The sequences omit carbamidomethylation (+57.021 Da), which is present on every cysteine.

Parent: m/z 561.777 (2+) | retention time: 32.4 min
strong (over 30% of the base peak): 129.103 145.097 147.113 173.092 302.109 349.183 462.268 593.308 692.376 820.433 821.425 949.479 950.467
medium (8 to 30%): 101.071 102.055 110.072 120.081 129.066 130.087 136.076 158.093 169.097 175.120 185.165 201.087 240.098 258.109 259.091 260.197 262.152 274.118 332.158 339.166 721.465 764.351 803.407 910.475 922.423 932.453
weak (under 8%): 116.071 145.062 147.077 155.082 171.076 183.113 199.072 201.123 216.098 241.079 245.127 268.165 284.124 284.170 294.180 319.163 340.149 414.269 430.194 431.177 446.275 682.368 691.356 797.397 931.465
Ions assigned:
  102.055 imm(E)
  145.097 a2
  155.082 b2-H2O
  158.093 y1-NH3
  173.092 b2
  175.120 y1
  183.113 internal IS-H2O
  201.087 internal AE
  201.123 internal IS
  245.127 y2-NH3
  259.091 internal EQ[Deamidated]
  262.152 y2
  284.124 b3-H2O
  332.158 y3-NH3
  349.183 y3
  431.177 b4
  462.268 y4
  593.308 y5
  692.376 y6
  803.407 y7-H2O
  821.425 y7
  932.453 y8-H2O
  950.467 y8
Proposed peptides:
* TAEQ[Deamidated]VMISSR	0.95
Modifications: deamidation on Q4
Calculated mass: 1121.5387 Da

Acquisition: The sample derives from Homo sapiens. Recorded for this sample: material: liver tissue; method: LC-MS/MS, Q Exactive HF. Protease used: trypsin. Fragmentation | HCD.